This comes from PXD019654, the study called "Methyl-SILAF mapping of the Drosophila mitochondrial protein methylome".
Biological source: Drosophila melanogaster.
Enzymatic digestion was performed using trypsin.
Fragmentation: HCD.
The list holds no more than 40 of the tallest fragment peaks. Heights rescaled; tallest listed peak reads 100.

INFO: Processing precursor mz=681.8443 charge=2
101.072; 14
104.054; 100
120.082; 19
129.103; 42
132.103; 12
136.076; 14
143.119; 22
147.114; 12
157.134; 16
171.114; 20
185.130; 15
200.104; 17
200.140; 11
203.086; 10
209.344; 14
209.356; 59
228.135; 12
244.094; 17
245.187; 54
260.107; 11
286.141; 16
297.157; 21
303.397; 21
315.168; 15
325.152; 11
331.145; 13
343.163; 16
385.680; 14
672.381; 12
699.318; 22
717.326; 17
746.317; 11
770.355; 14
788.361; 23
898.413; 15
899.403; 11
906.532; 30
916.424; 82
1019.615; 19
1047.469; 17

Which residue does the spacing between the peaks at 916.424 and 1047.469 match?
The peaks are 131.045 apart, matching methionine (M) with residue mass 131.040.

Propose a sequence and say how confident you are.
VAMQDATAQMALL
Confidence in the match: near certain

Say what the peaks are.
Q immonium = 101.072, M immonium = 104.054, y1 = 132.103, a2 = 143.119, int. AL-CO = 157.134, b2 = 171.114, int. AL = 185.130, int. AQ = 200.104, int. AM = 203.086, int. QD = 244.094, y2 = 245.187, int. MQ = 260.107, int. AMQ = 331.145, b7-H2O = 699.318, b7 = 717.326, b8-H2O = 770.355, b8 = 788.361, b9-H2O = 898.413, b9-NH3 = 899.403, b9 = 916.424, b10 = 1047.469

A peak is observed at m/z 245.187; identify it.
The peak at m/z 245.187 is the ion y2, which here means the last 2 residues (LL), charge 1+.